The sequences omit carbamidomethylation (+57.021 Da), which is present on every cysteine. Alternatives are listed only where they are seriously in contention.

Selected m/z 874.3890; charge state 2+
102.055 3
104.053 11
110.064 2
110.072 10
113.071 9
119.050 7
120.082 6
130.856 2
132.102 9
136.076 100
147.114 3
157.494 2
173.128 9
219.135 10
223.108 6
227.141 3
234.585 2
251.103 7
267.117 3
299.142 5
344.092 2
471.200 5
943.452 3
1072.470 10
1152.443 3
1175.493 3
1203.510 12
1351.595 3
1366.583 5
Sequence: MTTHPVEFEMYYSL - 80% or MTTHPIEFDMYYSL - 20%
More than one sequence is compatible with the scan.
Peaks accounted for (best match): 132.102 y1 +L, 219.135 y2 +S, 471.200 b4, 943.452 b8, 1072.470 b9 +E, 1203.510 b10 +M, 1366.583 b11 +Y, 223.108 int. YS-CO, 251.103 int. YS, 102.055 immonium E, 104.053 immonium M, 110.072 immonium H, 120.082 immonium F, 136.076 immonium Y

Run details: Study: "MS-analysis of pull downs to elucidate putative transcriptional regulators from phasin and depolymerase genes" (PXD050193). The sample was sourced from Cupriavidus necator H16. Biotinylated promoter DNA on streptavidin magnetic beads pulled down proteins from French-press lysates. Eluates were separated by SDS-PAGE, then in-gel reduced, alkylated and trypsin-digested, and desalted on C18 StageTips. Analysis used a 50 cm C18 nanoLC column on a Q Exactive HF, DDA top10 HCD. Recorded for this sample: strain: Re2058/pCB113 (derived from H16); material: promoter pull-down eluate from crude protein extract; medium: mineral salts medium with canola oil and urea; treatment: promoter DNA pull-down. Protease: trypsin. Spectrometer: Q Exactive HF. Charge deconvolution was applied to those fragments whose charge was readable.